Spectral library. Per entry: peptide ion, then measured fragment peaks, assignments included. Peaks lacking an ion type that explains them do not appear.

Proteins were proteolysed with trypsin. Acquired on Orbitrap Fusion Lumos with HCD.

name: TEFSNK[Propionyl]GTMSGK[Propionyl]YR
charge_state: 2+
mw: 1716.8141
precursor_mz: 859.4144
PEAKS
x=175.119 | relInt=7 | annotation=y1
x=203.102 | relInt=13 | annotation=a2
x=207.113 | relInt=2 | annotation=internal-FS-CO
x=231.097 | relInt=25 | annotation=b2
x=235.108 | relInt=2 | annotation=internal-FS
x=242.150 | relInt=2 | annotation=internal-K[Propionyl]G
x=299.171 | relInt=5 | annotation=internal-NK[Propionyl]
x=321.155 | relInt=2 | annotation=y2-NH3
x=329.183 | relInt=2 | annotation=internal-SGK[Propionyl]
x=338.182 | relInt=6 | annotation=y2
x=349.150 | relInt=2 | annotation=internal-FSN
x=360.155 | relInt=2 | annotation=b3-H2O
x=378.166 | relInt=4 | annotation=b3
x=386.203 | relInt=4 | annotation=internal-SNK[Propionyl]
x=443.226 | relInt=1 | annotation=internal-SNK[Propionyl]G
x=522.303 | relInt=2 | annotation=y3
x=533.272 | relInt=2 | annotation=internal-FSNK[Propionyl]
x=561.231 | relInt=2 | annotation=b5-H2O
x=561.288 | relInt=1 | annotation=y9-H2O++
x=570.296 | relInt=3 | annotation=y9++
x=579.244 | relInt=2 | annotation=b5
x=579.325 | relInt=12 | annotation=y4
x=666.356 | relInt=22 | annotation=y5
x=745.346 | relInt=2 | annotation=b6-H2O
x=746.334 | relInt=2 | annotation=b6-NH3
x=763.361 | relInt=3 | annotation=b6
x=797.397 | relInt=19 | annotation=y6
x=880.431 | relInt=1 | annotation=y7-H2O
x=898.444 | relInt=22 | annotation=y7
x=937.454 | relInt=8 | annotation=y8-H2O
x=938.439 | relInt=2 | annotation=y8-NH3
x=955.465 | relInt=100 | annotation=y8
x=1121.574 | relInt=1 | annotation=y9-H2O
x=1139.587 | relInt=27 | annotation=y9
x=1235.622 | relInt=1 | annotation=y10-H2O
x=1236.600 | relInt=2 | annotation=y10-NH3
x=1253.629 | relInt=20 | annotation=y10
x=1322.649 | relInt=4 | annotation=y11-H2O
x=1323.629 | relInt=4 | annotation=y11-NH3
x=1340.660 | relInt=27 | annotation=y11
x=1470.690 | relInt=2 | annotation=y12-NH3
x=1487.730 | relInt=10 | annotation=y12
//
Confidence: fairly high, 90%

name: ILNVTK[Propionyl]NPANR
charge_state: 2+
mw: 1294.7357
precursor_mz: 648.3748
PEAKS
x=169.097 | relInt=5 | annotation=internal-PA
x=175.119 | relInt=12 | annotation=y1
x=186.124 | relInt=15 | annotation=internal-NV-CO
x=199.180 | relInt=34 | annotation=a2
x=212.103 | relInt=2 | annotation=internal-NP
x=214.119 | relInt=6 | annotation=internal-NV
x=227.175 | relInt=20 | annotation=b2
x=228.134 | relInt=8 | annotation=internal-LN
x=268.165 | relInt=5 | annotation=internal-TK[Propionyl]-H2O
x=286.176 | relInt=3 | annotation=internal-TK[Propionyl]
x=289.161 | relInt=4 | annotation=y2
x=315.165 | relInt=3 | annotation=internal-NVT
x=327.202 | relInt=4 | annotation=internal-LNV
x=341.218 | relInt=29 | annotation=b3
x=412.292 | relInt=6 | annotation=a4
x=428.736 | relInt=6 | annotation=y7++
x=440.224 | relInt=5 | annotation=y4-NH3
x=440.286 | relInt=3 | annotation=b4
x=457.251 | relInt=36 | annotation=y4
x=554.271 | relInt=4 | annotation=y5-NH3
x=571.294 | relInt=31 | annotation=y5
x=738.381 | relInt=3 | annotation=y6-NH3
x=755.415 | relInt=35 | annotation=y6
x=838.452 | relInt=3 | annotation=y7-H2O
x=839.429 | relInt=4 | annotation=y7-NH3
x=856.462 | relInt=100 | annotation=y7
x=955.530 | relInt=36 | annotation=y8
x=1052.546 | relInt=10 | annotation=y9-NH3
x=1069.572 | relInt=79 | annotation=y9
x=1182.657 | relInt=7 | annotation=y10
//
Confidence: fairly high, 90%